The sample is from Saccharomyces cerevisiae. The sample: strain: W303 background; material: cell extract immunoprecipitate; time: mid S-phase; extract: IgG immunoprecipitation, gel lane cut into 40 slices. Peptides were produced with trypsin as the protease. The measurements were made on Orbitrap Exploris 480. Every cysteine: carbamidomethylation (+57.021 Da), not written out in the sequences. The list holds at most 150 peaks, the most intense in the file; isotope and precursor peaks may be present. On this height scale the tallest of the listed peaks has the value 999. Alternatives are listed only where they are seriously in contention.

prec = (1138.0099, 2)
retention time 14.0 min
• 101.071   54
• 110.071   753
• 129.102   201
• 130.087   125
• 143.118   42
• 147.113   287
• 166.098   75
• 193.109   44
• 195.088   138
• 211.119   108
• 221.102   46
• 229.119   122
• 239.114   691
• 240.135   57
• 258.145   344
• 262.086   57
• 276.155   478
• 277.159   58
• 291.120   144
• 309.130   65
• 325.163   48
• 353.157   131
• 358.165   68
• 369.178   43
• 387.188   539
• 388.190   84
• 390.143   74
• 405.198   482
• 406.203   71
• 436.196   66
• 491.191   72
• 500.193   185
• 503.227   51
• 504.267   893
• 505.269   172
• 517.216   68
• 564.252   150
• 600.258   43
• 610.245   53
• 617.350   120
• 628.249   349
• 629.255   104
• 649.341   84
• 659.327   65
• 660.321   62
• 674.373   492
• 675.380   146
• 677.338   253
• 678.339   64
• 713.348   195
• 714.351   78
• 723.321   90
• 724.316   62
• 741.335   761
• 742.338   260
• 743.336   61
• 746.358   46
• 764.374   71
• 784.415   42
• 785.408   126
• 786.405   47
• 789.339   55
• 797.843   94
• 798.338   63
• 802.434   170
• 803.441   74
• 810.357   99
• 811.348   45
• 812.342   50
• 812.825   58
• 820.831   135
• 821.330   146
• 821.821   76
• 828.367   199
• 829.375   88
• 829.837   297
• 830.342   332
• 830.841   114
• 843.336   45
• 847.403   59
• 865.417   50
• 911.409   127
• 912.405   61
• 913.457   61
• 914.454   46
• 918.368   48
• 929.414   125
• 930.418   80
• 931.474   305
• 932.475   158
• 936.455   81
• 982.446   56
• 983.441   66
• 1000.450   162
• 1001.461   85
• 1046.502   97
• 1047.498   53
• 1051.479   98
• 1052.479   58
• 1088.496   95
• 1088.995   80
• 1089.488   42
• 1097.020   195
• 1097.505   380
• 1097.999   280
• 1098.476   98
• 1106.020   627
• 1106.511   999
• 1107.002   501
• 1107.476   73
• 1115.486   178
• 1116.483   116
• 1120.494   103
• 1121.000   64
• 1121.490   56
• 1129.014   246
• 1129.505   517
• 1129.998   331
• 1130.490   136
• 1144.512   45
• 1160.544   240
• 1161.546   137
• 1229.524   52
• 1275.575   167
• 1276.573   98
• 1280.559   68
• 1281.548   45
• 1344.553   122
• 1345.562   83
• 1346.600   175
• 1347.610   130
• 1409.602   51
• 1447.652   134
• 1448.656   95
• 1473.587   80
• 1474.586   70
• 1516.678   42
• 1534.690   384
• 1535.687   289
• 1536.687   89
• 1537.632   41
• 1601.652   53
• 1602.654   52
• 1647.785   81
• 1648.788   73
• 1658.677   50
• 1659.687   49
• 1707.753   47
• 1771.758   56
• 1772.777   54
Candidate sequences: {"HTNM(ox)QISTADNDEQGIVEEK": "99%"}
Modified residues: oxidation on M4 | Calculated monoisotopic mass: 2274.0070 Da | Share of listed intensity explained: 75% | Bonds covered: 18 of 19 | Source protein: Protein DIA2 (DIA2, Q08496) | Taxon: Saccharomyces cerevisiae | Observed mass: 2274.005 Da | Order not shown by the fragments: H1-T2
Matched peaks: 101.071 imm(Q), 110.071 imm(H), 129.102 y1-18, 130.087 y1-17, 147.113 y1, 211.119 a2, 221.102 b2-18, 229.119 internal VE, 239.114 b2, 258.145 y2-18, 262.086 internal NM(ox), 276.155 y2, 277.159 y2 M+1, 325.163 a3, 353.157 b3, 387.188 y3-18, 388.190 y3-18 M+1, 390.143 internal NM(ox)Q, 405.198 y3, 406.203 y3 M+1, 436.196 b4-64, 491.191 internal TNM(ox)Q, 500.193 b4, 503.227 internal NM(ox)QI, 504.267 y4, 505.269 y4 M+1, 564.252 b5-64, 600.258 a5, 610.245 b5-18, 617.350 y5, 628.249 b5, 629.255 b5 M+1, 674.373 y6, 675.380 y6 M+1, 677.338 b6-64, 678.339 b6-64 M+1, 723.321 b6-18, 741.335 b6, 742.338 b6 M+1, 743.336 b6 M+2, 764.374 b7-64, 784.415 y7-18, 785.408 y7-17, 786.405 y7-17 M+1, 802.434 y7, 803.441 y7 M+1, 810.357 b7-18, 811.348 b7-17, 820.831 b15-18^2, 821.330 b15-18^2 M+1, 828.367 b7, 829.375 b7 M+1, 829.837 b15^2, 830.342 b15^2 M+1, 830.841 b15^2 M+2, 865.417 b8-64, 911.409 b8-18, 912.405 b8-18 M+1, 913.457 y8-18, 914.454 y8-18 M+1, 929.414 b8, 930.418 b8 M+1, 931.474 y8, 932.475 y8 M+1, 936.455 b9-64, 982.446 b9-18, 983.441 b9-18 M+1, 1000.450 b9, 1001.461 b9 M+1, 1046.502 y9, 1047.498 y9 M+1, 1051.479 b10-64, 1052.479 b10-64 M+1, 1115.486 b10, 1116.483 b10 M+1, 1129.014 p-18^2, 1129.505 p-17^2, 1129.998 p-17^2 M+1, 1160.544 y10, 1161.546 y10 M+1, 1229.524 b11, 1275.575 y11, 1276.573 y11 M+1, 1280.559 b12-64, 1344.553 b12, 1345.562 b12 M+1, 1346.600 y12, 1347.610 y12 M+1, 1409.602 b13-64, 1447.652 y13, 1448.656 y13 M+1, 1473.587 b13, 1474.586 b13 M+1, 1516.678 y14-18, 1534.690 y14, 1535.687 y14 M+1, 1536.687 y14 M+2, 1601.652 b14, 1602.654 b14 M+1, 1647.785 y15, 1648.788 y15 M+1, 1658.677 b15, 1659.687 b15 M+1, 1707.753 b16-64, 1771.758 b16